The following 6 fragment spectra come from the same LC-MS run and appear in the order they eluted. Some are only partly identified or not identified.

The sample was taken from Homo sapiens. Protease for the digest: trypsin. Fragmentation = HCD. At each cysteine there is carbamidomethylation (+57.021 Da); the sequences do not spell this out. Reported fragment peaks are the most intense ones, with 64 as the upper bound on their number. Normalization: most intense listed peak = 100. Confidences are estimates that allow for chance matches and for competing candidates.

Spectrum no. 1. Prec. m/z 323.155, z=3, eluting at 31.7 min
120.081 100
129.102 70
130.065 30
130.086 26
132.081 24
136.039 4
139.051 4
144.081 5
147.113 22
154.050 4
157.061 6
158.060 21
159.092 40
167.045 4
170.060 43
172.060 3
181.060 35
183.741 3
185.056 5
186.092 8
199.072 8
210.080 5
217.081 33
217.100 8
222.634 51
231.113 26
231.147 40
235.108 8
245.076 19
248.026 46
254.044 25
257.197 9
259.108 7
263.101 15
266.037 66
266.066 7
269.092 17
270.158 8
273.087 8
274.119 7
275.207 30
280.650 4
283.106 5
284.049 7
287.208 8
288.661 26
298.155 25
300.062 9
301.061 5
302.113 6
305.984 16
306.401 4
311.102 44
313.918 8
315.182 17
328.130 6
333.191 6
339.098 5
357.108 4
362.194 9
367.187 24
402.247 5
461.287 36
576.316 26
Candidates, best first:
1) N(+0.98)EFDWKK, probability 0.99
Peak assignments: immonium F = 120.081 | y1-H2O = 129.102 | y3-NH3^2+ = 222.634 | immonium W = 159.092 | y3^2+ = 231.147 | y3 = 461.287 | a2 = 217.081 | y2 = 275.207 | y4 = 576.316 | y1-NH3 = 130.086 | y4^2+ = 288.661 | y1 = 147.113 | b2 = 245.076 | y2-H2O = 257.197 | y5^2+ = 362.194

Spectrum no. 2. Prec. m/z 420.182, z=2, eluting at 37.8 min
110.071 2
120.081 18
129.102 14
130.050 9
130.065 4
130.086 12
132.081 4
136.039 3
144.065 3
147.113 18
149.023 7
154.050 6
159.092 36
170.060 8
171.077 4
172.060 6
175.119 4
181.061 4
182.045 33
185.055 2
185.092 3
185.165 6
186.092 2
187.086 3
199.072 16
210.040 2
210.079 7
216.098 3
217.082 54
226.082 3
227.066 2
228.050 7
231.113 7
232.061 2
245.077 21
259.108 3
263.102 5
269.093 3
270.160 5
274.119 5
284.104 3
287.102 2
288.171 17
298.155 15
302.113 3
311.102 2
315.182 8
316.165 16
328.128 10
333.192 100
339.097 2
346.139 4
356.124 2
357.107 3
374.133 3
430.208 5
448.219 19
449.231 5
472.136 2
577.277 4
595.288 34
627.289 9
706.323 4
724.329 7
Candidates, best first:
1) N(+0.98)EFDWK, probability 0.99
Peak assignments: y2 = 333.192 | a2 = 217.082 | immonium W = 159.092 | y4 = 595.288 | b2 = 245.077 | y3 = 448.219 | immonium F = 120.081 | y1 = 147.113 | y2-NH3 = 316.165 | y1-H2O = 129.102 | y1-NH3 = 130.086 | y2-H2O = 315.182 | b2-NH3 = 228.050 | y5 = 724.329 | internal FD = 263.102 | y3-H2O = 430.208 | internal DW-CO = 274.119 | y4-H2O = 577.277 | y5-H2O = 706.323 | b3-H2O = 374.133 | internal DW = 302.113 | b2-H2O = 227.066

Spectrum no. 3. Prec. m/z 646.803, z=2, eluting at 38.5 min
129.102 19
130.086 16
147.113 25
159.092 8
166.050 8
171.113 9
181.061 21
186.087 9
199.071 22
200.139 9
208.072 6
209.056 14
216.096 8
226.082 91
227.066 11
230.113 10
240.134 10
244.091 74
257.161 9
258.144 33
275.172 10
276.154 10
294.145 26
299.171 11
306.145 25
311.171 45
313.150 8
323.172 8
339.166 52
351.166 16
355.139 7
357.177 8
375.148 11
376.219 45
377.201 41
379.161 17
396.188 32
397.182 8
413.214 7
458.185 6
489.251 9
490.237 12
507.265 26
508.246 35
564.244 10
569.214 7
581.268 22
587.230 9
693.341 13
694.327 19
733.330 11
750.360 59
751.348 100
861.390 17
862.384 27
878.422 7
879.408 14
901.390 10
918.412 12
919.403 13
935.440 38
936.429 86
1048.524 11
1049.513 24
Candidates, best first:
1) ENLGQGWMTQ(+0.98)K, probability 0.65
2) ENLGQ(+0.98)GWMTQK, probability 0.25
Peak assignments for the leading candidate: y6 = 751.348 | b2-H2O = 226.082 | y8 = 936.429 | b2 = 244.091 | b3-H2O = 339.166 | y3 = 377.201 | y4 = 508.246 | y2-H2O = 258.144 | b4-H2O = 396.188 | y7-NH3 = 862.384 | y1 = 147.113 | y9 = 1049.513 | b6-H2O = 581.268 | y5 = 694.327 | y1-H2O = 129.102 | y7-H2O = 861.390 | y1-NH3 = 130.086 | y7 = 879.408 | y8-NH3 = 919.403 | y8-H2O = 918.412 | y4-H2O = 490.237 | y6-H2O = 733.330 | internal GWM = 375.148 | b2-NH3 = 227.066 | internal LGQ = 299.171 | y2 = 276.154 | internal LG = 171.113 | internal GQ = 186.087 | b3 = 357.177 | immonium W = 159.092 | a2 = 216.096 | internal NLGQ = 413.214

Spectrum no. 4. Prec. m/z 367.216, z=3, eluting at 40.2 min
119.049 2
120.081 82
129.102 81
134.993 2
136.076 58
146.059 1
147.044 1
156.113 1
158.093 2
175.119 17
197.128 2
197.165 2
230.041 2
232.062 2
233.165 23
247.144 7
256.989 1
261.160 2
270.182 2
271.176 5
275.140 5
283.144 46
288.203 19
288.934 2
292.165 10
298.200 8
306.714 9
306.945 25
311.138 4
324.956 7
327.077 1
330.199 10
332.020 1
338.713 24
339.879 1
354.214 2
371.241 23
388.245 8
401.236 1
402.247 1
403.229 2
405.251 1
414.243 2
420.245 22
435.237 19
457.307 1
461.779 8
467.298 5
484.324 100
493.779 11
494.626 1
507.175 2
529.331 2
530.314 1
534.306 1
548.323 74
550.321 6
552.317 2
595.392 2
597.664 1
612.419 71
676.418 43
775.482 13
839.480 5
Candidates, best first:
1) IFYKLM(+15.99)LR, probability 0.99
Peak assignments: y4-CH4SO = 484.324 | immonium F = 120.081 | y4 = 548.323 | y5-CH4SO = 612.419 | immonium Y = 136.076 | internal FY-CO = 283.144 | y5 = 676.418 | y5^2+ = 338.713 | y3-CH4SO = 371.241 | a2 = 233.165 | y6^2+ = 420.245 | y2 = 288.203 | y3 = 435.237 | y1 = 175.119 | y6-CH4SO = 775.482 | y7^2+ = 493.779 | internal YK = 292.165 | y5-NH3^2+ = 330.199 | y5-CH4SO^2+ = 306.714 | y6-CH4SO^2+ = 388.245 | y7-CH4SO^2+ = 461.779 | precursor^2+ = 550.321 | y6 = 839.480 | y2-NH3 = 271.176 | internal FY = 311.138 | b4 = 552.317 | b2 = 261.160 | y1-NH3 = 158.093 | internal YKL = 405.251 | b4-H2O = 534.306 | y4-H2O = 530.314

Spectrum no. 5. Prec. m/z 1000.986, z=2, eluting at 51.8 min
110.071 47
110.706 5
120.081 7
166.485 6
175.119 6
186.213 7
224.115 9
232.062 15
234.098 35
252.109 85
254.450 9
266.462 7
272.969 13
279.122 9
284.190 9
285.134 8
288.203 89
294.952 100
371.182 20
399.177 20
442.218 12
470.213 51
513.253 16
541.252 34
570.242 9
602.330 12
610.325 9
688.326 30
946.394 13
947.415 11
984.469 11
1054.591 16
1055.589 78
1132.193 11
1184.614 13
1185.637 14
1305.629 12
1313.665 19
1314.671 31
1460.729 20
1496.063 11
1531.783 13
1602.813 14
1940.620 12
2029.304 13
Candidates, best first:
1) GGHFAAFEEPELLAQ(+0.98)DIR, probability 0.99
Peak assignments: y2 = 288.203 | b3 = 252.109 | y9 = 1055.589 | b5 = 470.213 | immonium H = 110.071 | b3-H2O = 234.098 | b6 = 541.252 | b7 = 688.326 | a4 = 371.182 | y12 = 1460.729 | b4 = 399.177 | y11 = 1313.665 | y14 = 1602.813 | b9 = 946.394 | y10 = 1184.614 | y13 = 1531.783 | a5 = 442.218 | a3 = 224.115 | internal HF = 285.134 | immonium F = 120.081 | y1 = 175.119

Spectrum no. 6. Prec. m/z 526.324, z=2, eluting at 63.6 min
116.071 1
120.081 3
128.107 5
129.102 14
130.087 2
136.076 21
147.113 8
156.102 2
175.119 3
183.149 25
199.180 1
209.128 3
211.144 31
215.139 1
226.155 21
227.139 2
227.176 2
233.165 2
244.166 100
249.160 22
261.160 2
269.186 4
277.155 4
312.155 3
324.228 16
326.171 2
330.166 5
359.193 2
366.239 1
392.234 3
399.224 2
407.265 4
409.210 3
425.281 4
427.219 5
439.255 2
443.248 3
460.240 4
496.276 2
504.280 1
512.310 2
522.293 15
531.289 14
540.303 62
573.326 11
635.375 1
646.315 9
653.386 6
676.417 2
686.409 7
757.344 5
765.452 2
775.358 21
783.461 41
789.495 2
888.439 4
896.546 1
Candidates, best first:
1) (+42.01)-IIPLLTDPK, probability 0.99
Peak assignments: y2 = 244.166 | internal PLLTD = 540.303 | y7 = 783.461 | y2-H2O = 226.155 | internal IPL = 324.228 | y1-H2O = 129.102 | y5 = 573.326 | y1 = 147.113 | y6 = 686.409 | internal LTD = 330.166 | a1 = 128.107 | internal LTDP = 427.219 | b2 = 269.186 | y4 = 460.240 | y7^2+ = 392.234 | internal LLTD = 443.248 | internal LTD-H2O = 312.155 | y1-NH3 = 130.087 | b1 = 156.102 | y2-NH3 = 227.139 | y3 = 359.193 | y7-H2O = 765.452 | y8 = 896.546 | b3 = 366.239
Apparently also in the isolation window: YLEDGGLER (2+), giving y1 = 175.119 | b2 = 277.155 | y5 = 531.289 | y6 = 646.315 | y7 = 775.358 | y8 = 888.439